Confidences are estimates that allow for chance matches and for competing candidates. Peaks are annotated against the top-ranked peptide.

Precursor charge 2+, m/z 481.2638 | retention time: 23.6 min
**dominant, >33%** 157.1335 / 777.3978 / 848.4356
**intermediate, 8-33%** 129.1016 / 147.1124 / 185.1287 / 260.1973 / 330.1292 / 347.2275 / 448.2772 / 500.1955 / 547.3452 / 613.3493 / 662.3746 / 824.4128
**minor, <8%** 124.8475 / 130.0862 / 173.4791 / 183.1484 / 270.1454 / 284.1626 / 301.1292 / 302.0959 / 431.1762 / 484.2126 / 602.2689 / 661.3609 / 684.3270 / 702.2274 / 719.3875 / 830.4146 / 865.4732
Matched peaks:
y1 +K: 147.1124
y2 +L: 260.1973
y3 +S: 347.2275
y4 +T: 448.2772
y5 +V: 547.3452
y6 +D: 662.3746
y7 +D: 777.3978
y8 +A: 848.4356
b2 +IA: 185.1287
y1-H2O: 129.1016
y1-NH3: 130.0862
b7-H2O: 684.3270
a2: 157.1335
int. ADD: 302.0959
int. DDV: 330.1292
int. DDVT: 431.1762
Best candidate: IADDVTSLK
Assignment confidence: moderate, 65%
Next best: LADDVTSLK (very weak, 35%)
These differ only by I and L, which have the same mass.
Neutral mass: 960.513 Da

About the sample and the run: Protein cleavage by trypsin. Instrument = Q Exactive HF; fragmentation = HCD.